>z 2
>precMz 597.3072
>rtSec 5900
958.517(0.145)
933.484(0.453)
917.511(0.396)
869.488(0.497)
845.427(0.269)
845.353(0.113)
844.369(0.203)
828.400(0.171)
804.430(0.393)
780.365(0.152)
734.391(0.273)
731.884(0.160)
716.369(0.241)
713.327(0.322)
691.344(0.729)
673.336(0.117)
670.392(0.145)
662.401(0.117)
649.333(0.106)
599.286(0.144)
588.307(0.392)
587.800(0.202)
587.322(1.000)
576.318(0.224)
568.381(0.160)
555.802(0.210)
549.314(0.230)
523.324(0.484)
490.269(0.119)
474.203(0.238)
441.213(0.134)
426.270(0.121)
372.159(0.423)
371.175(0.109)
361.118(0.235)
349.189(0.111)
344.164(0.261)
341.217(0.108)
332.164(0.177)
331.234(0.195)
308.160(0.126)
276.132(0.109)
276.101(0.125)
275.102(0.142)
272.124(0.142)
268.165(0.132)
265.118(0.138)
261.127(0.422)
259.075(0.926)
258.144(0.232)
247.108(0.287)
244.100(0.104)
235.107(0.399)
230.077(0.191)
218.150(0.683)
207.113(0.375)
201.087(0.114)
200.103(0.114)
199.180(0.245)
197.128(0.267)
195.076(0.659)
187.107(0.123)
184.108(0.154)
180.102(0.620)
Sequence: QM(ox)LIDNMIAK with an M+1 precursor (90%)
Theoretical neutral mass: 1191.5992 Da
Peak labels:
m/z 259.075: b2-NH3+
m/z 691.344: y6+
m/z 218.150: y2+
m/z 372.159: b3-NH3+
m/z 917.511: y8+
m/z 804.430: y7+
m/z 588.307: precursor-H2O++ isotope
m/z 713.327: b6-H2O+
m/z 474.203: int. IDNM
m/z 361.118: int. DNM
m/z 576.318: y5+
m/z 844.369: b7-H2O+
m/z 587.800: precursor-H2O++
m/z 331.234: y3+
m/z 599.286: b5-H2O+
m/z 276.101: b2+
m/z 673.336: y6-H2O+
m/z 845.353: b7-NH3+
m/z 371.175: b3-H2O+
Probably co-isolated: IM(ox)AQFPPM(ox)VK [z=2] - b2+ 261.127, b3+ 332.164, y4+ 490.269, y5+ 587.322, y6+ 734.391, y8+ 933.484

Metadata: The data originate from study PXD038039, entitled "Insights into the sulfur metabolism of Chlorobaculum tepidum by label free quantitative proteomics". Material from Chlorobaculum tepidum TLS was analysed. The sample: material: whole cell lysate; time: 40 hours post incubation. Digested with trypsin. MS/MS fragmentation: HCD.